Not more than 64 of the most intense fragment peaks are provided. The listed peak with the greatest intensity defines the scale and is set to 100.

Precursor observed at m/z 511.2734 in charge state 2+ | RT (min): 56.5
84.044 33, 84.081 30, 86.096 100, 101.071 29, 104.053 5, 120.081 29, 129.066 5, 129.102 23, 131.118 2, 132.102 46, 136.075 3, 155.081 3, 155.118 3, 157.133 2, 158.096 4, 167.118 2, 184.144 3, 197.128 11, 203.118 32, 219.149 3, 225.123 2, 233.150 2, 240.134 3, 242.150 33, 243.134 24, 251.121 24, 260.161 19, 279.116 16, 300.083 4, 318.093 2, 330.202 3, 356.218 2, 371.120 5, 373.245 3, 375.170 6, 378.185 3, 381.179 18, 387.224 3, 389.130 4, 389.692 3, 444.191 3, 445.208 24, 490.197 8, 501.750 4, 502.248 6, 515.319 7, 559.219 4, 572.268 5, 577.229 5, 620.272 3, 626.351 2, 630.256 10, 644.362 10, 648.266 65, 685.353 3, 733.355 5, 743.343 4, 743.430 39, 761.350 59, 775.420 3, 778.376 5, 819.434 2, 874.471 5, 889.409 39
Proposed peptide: FMVEKGPTL
Certainty: very strong
Chemical formula: C47H76N10O13S
Matched intensity: 41%
Bond coverage: 8 of 8
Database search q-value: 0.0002
Taxon: Homo sapiens
Order not shown by the fragments: none
Fragment ions: 86.096 imm(L/I), 132.102 y1, 743.430 y7, 84.044 imm(E-H2O), 84.081 imm(K-NH3), 120.081 imm(F), 251.121 a2, 279.116 b2, 644.362 y6, 515.319 y5, 874.471 y8, 104.053 imm(M), 387.224 y4, 378.185 b3, 330.202 y3, 626.351 y6-H2O, 233.150 y2
Further peaks fit a co-eluting peptide: KMDDSALQL, 2+, precursor 510.76. Ions: 260.161 y2, 373.245 y3, 375.170 b3, 490.197 b4, 577.229 b5, 648.266 b6, 761.350 b7, 889.409 b8

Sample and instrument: Organism(s): Homo sapiens. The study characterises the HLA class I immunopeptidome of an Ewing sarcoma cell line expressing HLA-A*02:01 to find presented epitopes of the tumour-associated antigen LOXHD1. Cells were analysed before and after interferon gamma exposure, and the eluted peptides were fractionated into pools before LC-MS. The sample: run type: fraction series; strain: SK-N-MC expressing HLA-A*02:01; material: cells; health: Ewing sarcoma; treatment: interferon gamma; dose: 100 IU/mL; time: 24 h; extract: HLA class I peptides (bb7.2 immunoprecipitation); fraction: 9. The peptides were analyzed without enzymatic digestion. These are HCD spectra acquired on Orbitrap Fusion.